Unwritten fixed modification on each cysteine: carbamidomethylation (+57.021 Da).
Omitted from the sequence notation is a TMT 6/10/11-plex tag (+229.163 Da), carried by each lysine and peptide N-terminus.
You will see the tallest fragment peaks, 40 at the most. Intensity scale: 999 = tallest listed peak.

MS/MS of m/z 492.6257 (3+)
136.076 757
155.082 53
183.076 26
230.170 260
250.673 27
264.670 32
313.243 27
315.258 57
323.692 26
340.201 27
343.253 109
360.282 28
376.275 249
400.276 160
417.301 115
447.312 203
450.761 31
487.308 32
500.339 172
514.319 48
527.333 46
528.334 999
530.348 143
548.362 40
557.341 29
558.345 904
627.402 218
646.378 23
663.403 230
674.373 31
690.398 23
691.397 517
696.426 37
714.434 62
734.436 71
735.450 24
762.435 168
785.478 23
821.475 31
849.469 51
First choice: LGQYASPT[Dehydrated]AK 0.85; something unlisted 0.15
Modified residues: dehydration on T8
Chemical formula: C62[13C]8H112N14[15N]2O18
Error: +0.2 ppm
Share of listed intensity explained: 75%
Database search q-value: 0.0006
Neutral mass: 1474.855 Da
Order not fixed by the main ion series: none
Matched peaks: imm(Y) = 136.076; int(T[Dehydrated]A) = 155.082; intact tag = 230.170; a1 = 315.258; b1 = 343.253; y1 = 376.275; b2 = 400.276; y2 = 447.312; a3 = 500.339; b3 = 528.334; y3 = 530.348; y4 = 627.402; a4 = 663.403; b4-NH3 = 674.373; b4 = 691.397; y5-H2O = 696.426; y5 = 714.434; a5 = 734.436; b5 = 762.435; y6 = 785.478; a6 = 821.475; b6 = 849.469

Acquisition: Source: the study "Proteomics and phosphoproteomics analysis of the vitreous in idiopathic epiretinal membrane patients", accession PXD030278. The sample analysed here came from Homo sapiens. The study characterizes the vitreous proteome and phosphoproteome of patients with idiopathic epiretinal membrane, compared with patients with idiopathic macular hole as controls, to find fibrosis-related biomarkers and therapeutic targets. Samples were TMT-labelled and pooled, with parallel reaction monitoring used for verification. Sample conditions: material: vitreous humor. Proteolysis was carried out with trypsin. Fragmentation was carried out by HCD, with Orbitrap Exploris 480 as the instrument.